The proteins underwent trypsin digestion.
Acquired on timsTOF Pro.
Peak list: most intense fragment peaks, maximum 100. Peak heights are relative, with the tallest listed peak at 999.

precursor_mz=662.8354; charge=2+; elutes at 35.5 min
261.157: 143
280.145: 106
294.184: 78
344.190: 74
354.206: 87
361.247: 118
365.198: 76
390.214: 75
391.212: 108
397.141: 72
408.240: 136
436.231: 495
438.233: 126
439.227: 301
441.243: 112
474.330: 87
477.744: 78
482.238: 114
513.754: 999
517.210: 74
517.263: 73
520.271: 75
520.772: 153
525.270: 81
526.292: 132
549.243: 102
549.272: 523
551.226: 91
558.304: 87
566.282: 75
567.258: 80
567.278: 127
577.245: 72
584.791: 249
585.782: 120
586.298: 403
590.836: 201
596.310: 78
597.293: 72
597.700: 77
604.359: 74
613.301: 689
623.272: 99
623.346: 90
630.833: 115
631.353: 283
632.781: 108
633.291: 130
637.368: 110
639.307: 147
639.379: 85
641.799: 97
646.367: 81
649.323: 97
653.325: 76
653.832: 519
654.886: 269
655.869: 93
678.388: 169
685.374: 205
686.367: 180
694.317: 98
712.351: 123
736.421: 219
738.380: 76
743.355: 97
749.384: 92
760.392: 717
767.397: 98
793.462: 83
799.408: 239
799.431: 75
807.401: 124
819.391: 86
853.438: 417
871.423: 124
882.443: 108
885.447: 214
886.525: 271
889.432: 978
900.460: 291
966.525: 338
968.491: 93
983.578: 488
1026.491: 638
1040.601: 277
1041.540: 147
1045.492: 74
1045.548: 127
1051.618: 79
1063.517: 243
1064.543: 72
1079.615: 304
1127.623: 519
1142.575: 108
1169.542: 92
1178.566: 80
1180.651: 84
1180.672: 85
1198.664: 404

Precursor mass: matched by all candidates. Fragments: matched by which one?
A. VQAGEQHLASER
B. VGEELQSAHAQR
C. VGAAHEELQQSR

C. A count of matched b and y ions gives 4 for A, 4 for B and 13 for C.

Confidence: near certain, 99%
Annotation: 390.214 (y3), 436.231 (b5), 513.754 (y8++), 549.272 (y9++), 567.258 (b11-NH3++), 584.791 (y10++), 613.301 (y11++), 631.353 (y5), 653.832 (p-H2O++), 694.317 (b7), 760.392 (y6), 807.401 (b8), 871.423 (y7-H2O), 889.432 (y7), 1026.491 (y8), 1063.517 (b10)